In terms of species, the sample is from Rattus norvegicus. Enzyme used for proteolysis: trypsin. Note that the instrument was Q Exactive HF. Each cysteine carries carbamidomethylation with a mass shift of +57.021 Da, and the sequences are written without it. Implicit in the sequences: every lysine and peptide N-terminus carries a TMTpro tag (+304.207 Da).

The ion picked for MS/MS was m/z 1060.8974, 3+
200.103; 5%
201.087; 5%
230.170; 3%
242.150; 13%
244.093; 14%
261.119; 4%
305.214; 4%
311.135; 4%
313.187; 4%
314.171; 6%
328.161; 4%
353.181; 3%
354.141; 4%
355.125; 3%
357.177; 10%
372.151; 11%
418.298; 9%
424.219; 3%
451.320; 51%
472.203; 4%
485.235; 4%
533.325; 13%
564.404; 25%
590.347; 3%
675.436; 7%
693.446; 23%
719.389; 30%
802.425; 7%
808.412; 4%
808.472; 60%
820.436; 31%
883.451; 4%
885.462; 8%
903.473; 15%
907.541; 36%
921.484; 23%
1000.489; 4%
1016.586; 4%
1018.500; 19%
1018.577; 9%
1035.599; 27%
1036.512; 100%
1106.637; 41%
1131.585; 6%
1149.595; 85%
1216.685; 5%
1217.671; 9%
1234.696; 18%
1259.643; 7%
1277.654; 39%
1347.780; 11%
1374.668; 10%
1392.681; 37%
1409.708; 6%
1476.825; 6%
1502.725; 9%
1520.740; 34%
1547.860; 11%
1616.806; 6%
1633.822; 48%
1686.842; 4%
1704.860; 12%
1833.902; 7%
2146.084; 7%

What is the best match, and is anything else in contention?
1. LDGETTDLQDQIAELQAQVDELK 0.99

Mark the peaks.
| m/z | ion |
|---|---|
| 451.320 | y1 |
| 564.404 | y2 |
| 693.446 | y3 |
| 808.472 | y4 |
| 907.541 | y5 |
| 1035.599 | y6 |
| 1106.637 | y7 |
| 1234.696 | y8 |
| 1347.780 | y9 |
| 1476.825 | y10 |
| 1547.860 | y11 |
| 883.451 | y21 3+ |
| 418.298 | b1 |
| 533.325 | b2 |
| 590.347 | b3 |
| 719.389 | b4 |
| 820.436 | b5 |
| 921.484 | b6 |
| 1036.512 | b7 |
| 1149.595 | b8 |
| 1277.654 | b9 |
| 1392.681 | b10 |
| 1520.740 | b11 |
| 1633.822 | b12 |
| 1704.860 | b13 |
| 1833.902 | b14 |
| 2146.084 | b17 |
| 675.436 | y3-H2O |
| 1018.577 | y6-NH3 |
| 1216.685 | y8-H2O |
| 1217.671 | y8-NH3 |
| 802.425 | b5-H2O |
| 903.473 | b6-H2O |
| 1018.500 | b7-H2O |
| 1131.585 | b8-H2O |
| 1259.643 | b9-H2O |
| 1374.668 | b10-H2O |
| 1502.725 | b11-H2O |
| 1616.806 | b12-NH3 |
| 1686.842 | b13-H2O |
| 200.103 | int. QA |
| 201.087 | int. AE |
| 242.150 | int. LQ |
| 244.093 | int. QD |
| 313.187 | int. QIA |
| 314.171 | int. IAE |
| 328.161 | int. QAQ |
| 357.177 | int. DLQ |
| 372.151 | int. QDQ |
| 472.203 | int. DLQD |
| 485.235 | int. LQDQ |
| 305.214 | cleaved tag |